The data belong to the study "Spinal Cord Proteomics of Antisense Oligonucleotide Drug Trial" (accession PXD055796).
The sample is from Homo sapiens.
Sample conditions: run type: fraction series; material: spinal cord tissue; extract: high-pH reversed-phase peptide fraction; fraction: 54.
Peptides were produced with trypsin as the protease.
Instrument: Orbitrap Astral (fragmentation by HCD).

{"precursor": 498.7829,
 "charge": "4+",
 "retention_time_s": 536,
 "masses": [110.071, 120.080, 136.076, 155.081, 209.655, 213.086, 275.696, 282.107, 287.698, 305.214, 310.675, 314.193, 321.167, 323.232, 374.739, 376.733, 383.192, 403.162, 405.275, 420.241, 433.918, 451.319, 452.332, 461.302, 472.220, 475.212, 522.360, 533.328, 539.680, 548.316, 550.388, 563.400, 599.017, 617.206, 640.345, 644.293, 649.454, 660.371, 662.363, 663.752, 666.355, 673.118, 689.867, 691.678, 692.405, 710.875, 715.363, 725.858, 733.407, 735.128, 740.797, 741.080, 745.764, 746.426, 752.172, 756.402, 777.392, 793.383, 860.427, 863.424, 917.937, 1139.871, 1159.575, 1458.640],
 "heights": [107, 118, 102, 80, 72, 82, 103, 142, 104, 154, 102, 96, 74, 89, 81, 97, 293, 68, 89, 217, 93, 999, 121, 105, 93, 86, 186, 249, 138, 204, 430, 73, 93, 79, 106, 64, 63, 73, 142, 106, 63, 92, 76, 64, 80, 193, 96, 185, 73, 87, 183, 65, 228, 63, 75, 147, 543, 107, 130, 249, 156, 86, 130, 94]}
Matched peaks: y2^2 (275.696), tag ion (305.214), int. DPGI (383.192), b1 (420.241), y1 (451.319), b2 (533.328), y2 (550.388), y3 (649.454), b3 (662.363), b4 (777.392), b8 (1159.575)
Peptide: (+304.21)-DLEDPGIDPSVVK(+304.21) [secure, 99%]
Modified residues: a TMTpro tag on the N-terminus and a TMTpro tag on K13; Formula: C76[13C]14H148N16[15N]4O29; Theoretical neutral mass: 1991.1072 Da; Precursor error: -2.4 ppm; Intensity explained: 37%; Cleavages seen: 8 of 12; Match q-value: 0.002; Taxon: Homo sapiens